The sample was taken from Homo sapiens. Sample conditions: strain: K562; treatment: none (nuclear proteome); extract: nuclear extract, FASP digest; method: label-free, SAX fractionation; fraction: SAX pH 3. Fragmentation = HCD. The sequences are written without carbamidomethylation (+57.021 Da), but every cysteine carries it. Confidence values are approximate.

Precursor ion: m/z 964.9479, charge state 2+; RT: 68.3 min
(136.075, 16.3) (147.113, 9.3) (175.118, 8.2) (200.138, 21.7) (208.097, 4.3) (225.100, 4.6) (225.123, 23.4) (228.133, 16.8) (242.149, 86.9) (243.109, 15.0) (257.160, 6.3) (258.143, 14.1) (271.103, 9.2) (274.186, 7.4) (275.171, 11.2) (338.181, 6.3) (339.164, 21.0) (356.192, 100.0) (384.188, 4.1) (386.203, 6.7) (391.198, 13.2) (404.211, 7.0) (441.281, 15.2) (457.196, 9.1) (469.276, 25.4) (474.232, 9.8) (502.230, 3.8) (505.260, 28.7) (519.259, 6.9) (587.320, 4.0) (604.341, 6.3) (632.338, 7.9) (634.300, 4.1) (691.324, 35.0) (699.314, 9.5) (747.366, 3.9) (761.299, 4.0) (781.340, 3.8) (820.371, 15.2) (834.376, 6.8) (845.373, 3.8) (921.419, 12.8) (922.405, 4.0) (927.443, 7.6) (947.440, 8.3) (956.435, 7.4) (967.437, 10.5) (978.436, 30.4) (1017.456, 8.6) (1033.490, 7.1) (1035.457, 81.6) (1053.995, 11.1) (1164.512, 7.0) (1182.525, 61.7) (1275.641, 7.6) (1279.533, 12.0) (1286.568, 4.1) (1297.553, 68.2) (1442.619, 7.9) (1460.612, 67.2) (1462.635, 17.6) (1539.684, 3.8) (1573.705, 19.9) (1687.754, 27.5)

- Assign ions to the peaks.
  147.11 -> y1; 275.17 -> y2; 404.21 -> y3; 505.26 -> y4; 634.30 -> y5; 691.32 -> y6; 820.37 -> y7; 921.42 -> y8; 978.44 -> y9; 1035.46 -> y10; 1182.53 -> y11; 1297.55 -> y12; 1460.61 -> y13; 1573.71 -> y14; 1687.75 -> y15; 242.15 -> b2; 356.19 -> b3; 469.28 -> b4; 632.34 -> b5; 747.37 -> b6; 257.16 -> y2-H2O; 258.14 -> y2-NH3; 386.20 -> y3-H2O; 1017.46 -> y10-H2O; 1164.51 -> y11-H2O; 1279.53 -> y12-H2O; 225.12 -> b2-NH3; 338.18 -> b3-H2O; 339.16 -> b3-NH3; 441.28 -> a4; 604.34 -> a5; 956.44 -> prec-NH3^2; 200.14 -> NL-CO internal; 228.13 -> NL internal; 243.11 -> QN internal; 391.20 -> NLY internal; 136.08 -> imm. Y

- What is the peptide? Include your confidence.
  - LQNLYDFGGTEGETEQK: 0.99

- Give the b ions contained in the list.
  b2, b3, b4, b5 and b6.

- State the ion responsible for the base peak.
  The peak at m/z 356.192 is assigned to b3, which represents the first 3 residues (LQN), charge 1+.

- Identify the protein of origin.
  40S small subunit processome assembly factor 1 (FSAF1, Q8NDD1), residues 33 to 49.